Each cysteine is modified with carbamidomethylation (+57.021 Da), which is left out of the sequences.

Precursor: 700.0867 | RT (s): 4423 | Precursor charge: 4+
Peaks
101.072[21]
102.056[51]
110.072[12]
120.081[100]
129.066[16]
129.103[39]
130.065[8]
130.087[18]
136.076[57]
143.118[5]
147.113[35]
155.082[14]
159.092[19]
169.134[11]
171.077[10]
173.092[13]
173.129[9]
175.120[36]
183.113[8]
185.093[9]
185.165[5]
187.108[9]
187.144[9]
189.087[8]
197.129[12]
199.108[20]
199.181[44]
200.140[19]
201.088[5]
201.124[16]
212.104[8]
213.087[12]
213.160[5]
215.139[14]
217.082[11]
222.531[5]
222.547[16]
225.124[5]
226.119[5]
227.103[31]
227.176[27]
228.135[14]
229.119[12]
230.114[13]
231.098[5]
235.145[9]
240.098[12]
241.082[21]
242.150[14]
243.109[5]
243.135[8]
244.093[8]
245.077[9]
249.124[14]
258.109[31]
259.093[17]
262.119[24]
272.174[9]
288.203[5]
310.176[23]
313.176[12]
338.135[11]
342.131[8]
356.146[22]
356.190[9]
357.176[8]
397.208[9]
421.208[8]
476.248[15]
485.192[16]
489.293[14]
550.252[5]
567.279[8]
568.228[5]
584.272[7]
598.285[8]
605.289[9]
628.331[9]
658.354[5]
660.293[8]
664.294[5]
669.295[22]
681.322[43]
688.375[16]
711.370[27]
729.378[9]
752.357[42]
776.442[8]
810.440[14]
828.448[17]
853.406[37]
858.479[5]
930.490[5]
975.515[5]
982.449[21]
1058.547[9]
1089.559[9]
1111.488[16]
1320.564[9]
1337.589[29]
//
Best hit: LLGADSATVFNIQEPEEETANQEYK as its M+1 isotope (strong, 90%)
Mods: none | Calculated mass: 2795.3137 Da | Protein: Palladin (PALLD, Q8WX93) | Order taken from the database: G3-A7, I12-E14, P15-E16, Q22-E23
Matched peaks:
120.081  F immonium
136.076  Y immonium
102.056  E immonium
199.181  a2
681.322  y5
752.357  y6
129.103  y1-H2O
853.406  y7
147.113  y1
227.103  internal EP
258.109  internal QE
1337.589  y11
227.176  b2
711.370  b8-H2O
262.119  internal FN
310.176  y2
669.295  y11++
356.146  internal EPE
101.072  Q immonium
982.449  y8
241.082  internal EE-H2O
199.108  internal EP-CO
200.140  internal NI-CO
130.087  y1-NH3
828.448  b9
259.093  internal EE
129.066  internal GA
1111.488  y9
485.192  internal EPEE
201.124  internal TV
810.440  b9-H2O
242.150  internal IQ
228.135  internal NI
155.082  internal AT-H2O
230.114  internal QE-CO
173.092  internal AT
213.087  internal ET-H2O
240.098  internal QE-H2O
338.135  internal EPE-H2O
356.190  internal NIQ
173.129  internal TV-CO
729.378  b8
628.331  b7
1089.559  b11
1320.564  y11-NH3
567.279  y4
660.293  y11-H2O++
357.176  internal LGAD
183.113  internal TV-H2O
244.093  internal GAD
421.208  y3-H2O
231.098  internal ET
550.252  y4-NH3
975.515  b10
243.109  internal NQ
664.294  y5-NH3

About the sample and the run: The sample comes from Homo sapiens. Conditions of this sample: material: kidney tissue; method: LC-MS/MS, Q Exactive HF. The peptides come from proteins digested with trypsin. The fragments were produced by HCD.